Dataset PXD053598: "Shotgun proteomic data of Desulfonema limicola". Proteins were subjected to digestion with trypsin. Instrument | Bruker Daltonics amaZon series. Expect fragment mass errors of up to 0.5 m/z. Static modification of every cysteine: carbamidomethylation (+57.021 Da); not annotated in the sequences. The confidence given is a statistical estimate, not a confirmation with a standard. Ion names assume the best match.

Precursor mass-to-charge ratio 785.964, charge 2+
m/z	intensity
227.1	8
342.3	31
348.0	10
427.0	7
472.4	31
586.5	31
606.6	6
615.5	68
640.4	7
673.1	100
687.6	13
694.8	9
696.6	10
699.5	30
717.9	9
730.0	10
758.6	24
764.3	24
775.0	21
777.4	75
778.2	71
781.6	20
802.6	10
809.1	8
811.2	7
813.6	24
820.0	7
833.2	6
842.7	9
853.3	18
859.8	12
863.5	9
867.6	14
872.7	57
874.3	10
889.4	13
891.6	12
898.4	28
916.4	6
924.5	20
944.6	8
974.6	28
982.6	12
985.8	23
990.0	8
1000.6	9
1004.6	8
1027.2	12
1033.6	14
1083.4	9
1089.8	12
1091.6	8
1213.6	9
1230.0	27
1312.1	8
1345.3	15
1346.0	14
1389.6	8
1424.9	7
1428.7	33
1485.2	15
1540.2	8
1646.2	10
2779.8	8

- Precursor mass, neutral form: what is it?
  Take the m/z, subtract 1.00728, multiply what remains by 2, and you get 1569.913 Da.

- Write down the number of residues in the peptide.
  The peptide is 14 residues long.

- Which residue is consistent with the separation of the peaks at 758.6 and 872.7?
  The separation is 114.1, consistent with asparagine (N) at residue mass 114.0.

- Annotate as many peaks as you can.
  y6 687.6
y7 +A 758.6
y8 +N 872.7
y11 +PFI 1230.0
y11^2+ 615.5
y12^2+ +D 673.1
b2 +LI 227.1
b3 +D 342.3
b6 +PFI 699.5
b7 +N 813.6
b12 1312.1
b13 +L 1424.9
y11-H2O^2+ 606.6
b8-NH3 867.6
y5 or b5 586.5
y9 or b9 985.8
parent-H2O^2+ 777.4

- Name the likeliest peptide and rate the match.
  1. LIDPFINATLNVLK [0.99]